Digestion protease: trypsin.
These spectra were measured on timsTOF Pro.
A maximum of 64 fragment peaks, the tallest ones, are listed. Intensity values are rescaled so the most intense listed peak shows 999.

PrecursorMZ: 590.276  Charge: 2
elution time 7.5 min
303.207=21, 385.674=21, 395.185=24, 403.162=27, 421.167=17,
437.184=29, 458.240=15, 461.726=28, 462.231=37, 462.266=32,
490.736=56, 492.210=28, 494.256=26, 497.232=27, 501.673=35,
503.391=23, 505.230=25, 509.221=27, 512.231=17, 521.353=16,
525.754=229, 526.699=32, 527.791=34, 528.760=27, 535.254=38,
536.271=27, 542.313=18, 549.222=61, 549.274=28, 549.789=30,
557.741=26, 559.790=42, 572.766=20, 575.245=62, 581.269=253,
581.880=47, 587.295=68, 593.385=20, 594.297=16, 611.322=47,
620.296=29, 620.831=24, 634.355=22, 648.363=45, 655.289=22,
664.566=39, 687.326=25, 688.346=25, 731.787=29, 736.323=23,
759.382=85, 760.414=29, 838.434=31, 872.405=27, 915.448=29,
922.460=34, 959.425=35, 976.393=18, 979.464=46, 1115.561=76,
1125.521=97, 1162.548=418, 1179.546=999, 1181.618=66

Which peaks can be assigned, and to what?
303.207 is y3 +VGK | 587.295 is y5 +HM[Oxidation] | 688.346 is y6 +T | 759.382 is y7 +A | 922.460 is y8 +Y | 461.726 is y8++ | 979.464 is y9 +G | 525.754 is y10++ +A | 421.167 is b4 | 492.210 is b5 +A | 403.162 is b4-H2O | 575.245 is b6-H2O | 581.269 is parent-H2O++ | 1179.546 is parent

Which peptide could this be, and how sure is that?
EAGYATHM[Oxidation]VGK
Match probability: 99%
Next best: none in contention

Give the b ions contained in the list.
b4 and b5.

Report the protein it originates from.
ARSB protein (ARSB, A6QLZ3), residues 135 to 145.

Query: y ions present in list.
y3, y5, y6, y7, y8, y9 and y10.